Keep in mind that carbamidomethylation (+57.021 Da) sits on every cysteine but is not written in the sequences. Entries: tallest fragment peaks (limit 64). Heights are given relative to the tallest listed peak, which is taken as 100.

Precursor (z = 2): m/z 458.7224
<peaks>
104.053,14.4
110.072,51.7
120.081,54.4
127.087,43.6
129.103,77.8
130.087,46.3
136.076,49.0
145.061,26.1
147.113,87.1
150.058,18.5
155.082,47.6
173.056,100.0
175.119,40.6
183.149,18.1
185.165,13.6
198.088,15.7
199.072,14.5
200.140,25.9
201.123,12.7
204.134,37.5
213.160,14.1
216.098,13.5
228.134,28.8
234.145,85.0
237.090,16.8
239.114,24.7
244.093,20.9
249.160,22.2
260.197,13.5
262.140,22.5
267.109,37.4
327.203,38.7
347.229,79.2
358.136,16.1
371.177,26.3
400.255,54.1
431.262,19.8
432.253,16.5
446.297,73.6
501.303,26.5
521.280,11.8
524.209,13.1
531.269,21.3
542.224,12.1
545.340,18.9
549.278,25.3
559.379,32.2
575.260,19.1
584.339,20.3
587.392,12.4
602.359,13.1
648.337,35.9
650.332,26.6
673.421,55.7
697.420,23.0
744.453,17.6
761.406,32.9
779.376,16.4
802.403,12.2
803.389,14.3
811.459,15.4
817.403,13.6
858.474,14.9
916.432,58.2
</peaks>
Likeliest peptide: HETSSLDK (99%)
PTMs: none; Formula: C37H61N11O16; Calculated mass: 915.4298 Da; Error: +0.5 ppm; Bond coverage: 5 of 7; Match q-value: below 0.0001
Ions assigned:
- imm(H), 110.072
- y1-H2O, 129.103
- y1-NH3, 130.087
- y1, 147.113
- a2, 239.114
- y2, 262.140
- b2, 267.109
- b5-H2O, 524.209
- y5-H2O, 531.269
- b5, 542.224
- y6, 650.332
- y7, 779.376
- parent, 916.432

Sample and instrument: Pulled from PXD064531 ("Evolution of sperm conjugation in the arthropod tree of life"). Recorded for this sample: organism: Cuerna striata; material: spermatostyles (pooled from several males); extract: SDS-PAGE gel slice, in-gel tryptic digest; fraction: gel slice 4. Enzyme used for proteolysis: trypsin. Run on Orbitrap Fusion Lumos.